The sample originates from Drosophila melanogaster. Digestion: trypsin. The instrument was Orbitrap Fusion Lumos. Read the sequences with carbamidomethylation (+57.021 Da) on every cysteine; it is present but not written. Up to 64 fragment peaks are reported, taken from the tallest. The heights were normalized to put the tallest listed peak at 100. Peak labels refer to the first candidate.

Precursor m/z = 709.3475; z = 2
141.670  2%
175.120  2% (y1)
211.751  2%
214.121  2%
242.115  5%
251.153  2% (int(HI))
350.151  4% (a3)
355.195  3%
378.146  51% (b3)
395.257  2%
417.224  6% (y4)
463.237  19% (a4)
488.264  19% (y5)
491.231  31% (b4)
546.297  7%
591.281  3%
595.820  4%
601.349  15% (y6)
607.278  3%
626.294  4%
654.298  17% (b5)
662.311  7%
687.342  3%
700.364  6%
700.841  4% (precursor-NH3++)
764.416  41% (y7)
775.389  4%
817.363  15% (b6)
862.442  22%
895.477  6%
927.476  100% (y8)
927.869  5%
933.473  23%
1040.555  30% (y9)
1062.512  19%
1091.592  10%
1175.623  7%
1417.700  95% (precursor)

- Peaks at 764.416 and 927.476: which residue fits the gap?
  Taking the difference yields 163.060, in agreement with tyrosine (Y), residue mass 163.063.

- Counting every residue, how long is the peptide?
  The peptide has 12 residues.

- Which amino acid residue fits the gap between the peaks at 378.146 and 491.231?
  Gap 113.085: leucine or isoleucine (L/I), residue mass 113.084.

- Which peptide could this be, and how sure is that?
  (pyro)-QEHIYYIAGANR (99%)

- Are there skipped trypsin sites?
  Missed cleavages: none.